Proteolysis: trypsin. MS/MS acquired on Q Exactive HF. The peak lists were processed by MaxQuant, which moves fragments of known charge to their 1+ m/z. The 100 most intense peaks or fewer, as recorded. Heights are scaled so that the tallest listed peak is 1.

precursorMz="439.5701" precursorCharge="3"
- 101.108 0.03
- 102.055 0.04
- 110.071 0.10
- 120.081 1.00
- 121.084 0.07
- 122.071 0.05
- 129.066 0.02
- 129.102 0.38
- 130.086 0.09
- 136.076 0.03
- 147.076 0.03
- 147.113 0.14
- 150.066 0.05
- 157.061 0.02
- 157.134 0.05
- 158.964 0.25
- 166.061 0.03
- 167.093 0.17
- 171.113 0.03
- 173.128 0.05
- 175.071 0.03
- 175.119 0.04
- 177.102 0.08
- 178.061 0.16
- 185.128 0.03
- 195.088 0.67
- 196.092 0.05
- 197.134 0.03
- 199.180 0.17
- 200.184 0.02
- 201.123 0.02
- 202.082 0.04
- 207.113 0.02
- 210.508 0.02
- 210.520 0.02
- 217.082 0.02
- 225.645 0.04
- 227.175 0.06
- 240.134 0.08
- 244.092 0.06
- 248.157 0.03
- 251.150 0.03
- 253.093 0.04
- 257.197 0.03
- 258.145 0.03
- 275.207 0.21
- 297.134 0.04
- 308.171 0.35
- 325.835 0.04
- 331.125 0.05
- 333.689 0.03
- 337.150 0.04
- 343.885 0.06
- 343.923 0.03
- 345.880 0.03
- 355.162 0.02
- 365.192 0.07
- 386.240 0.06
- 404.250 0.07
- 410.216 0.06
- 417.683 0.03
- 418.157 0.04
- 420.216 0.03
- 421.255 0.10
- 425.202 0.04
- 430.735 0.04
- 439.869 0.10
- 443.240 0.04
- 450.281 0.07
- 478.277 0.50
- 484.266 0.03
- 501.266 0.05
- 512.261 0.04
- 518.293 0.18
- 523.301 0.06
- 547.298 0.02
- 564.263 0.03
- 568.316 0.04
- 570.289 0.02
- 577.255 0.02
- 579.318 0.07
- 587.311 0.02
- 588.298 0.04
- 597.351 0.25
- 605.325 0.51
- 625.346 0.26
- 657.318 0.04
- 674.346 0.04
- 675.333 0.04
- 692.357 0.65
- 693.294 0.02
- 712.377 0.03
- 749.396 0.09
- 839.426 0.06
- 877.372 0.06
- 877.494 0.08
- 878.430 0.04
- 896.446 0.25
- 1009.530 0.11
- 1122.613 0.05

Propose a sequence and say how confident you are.
  GHLLGFSSNEKK, probability 0.99

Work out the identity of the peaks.
imm. K 101.108, imm. E 102.055, imm. H 110.071, imm. F 120.081, imm. F iso1 121.084, y(1)-H2O 129.102, y(1)-NH3 130.086, int. SS-CO 147.076, y(1) 147.113, int. SS-H2O 157.061, a(2) 167.093, int. LG 171.113, int. SS 175.071, b(2) 195.088, b(2) iso1 196.092, int. LL-CO 199.180, int. LL-CO iso1 200.184, int. SN 202.082, int. LL 227.175, int. EK-H2O 240.134, int. NE 244.092, int. HL 251.150, y(2)-H2O 257.197, int. EK 258.145, y(2) 275.207, b(3) 308.171, int. SNE 331.125, y(3)-H2O 386.240, y(3) 404.250, int. SSNE 418.157, y(7)++ 420.216, b(4) 421.255, a(5) 450.281, b(5) 478.277, y(4)-NH3 501.266, y(4) 518.293, y(5)-H2O 587.311, y(5)-NH3 588.298, a(6) 597.351, y(5) 605.325, b(6) 625.346, y(6)-H2O 674.346, y(6)-NH3 675.333, y(6) 692.357, b(7) 712.377, y(7) 839.426, y(8)-H2O 878.430, y(8) 896.446, y(9) 1009.530, y(10) 1122.613

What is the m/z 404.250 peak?
m/z 404.250 is due to y(3), that is, the last 3 residues (EKK), charge 1+.

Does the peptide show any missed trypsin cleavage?
1 skipped, after K11.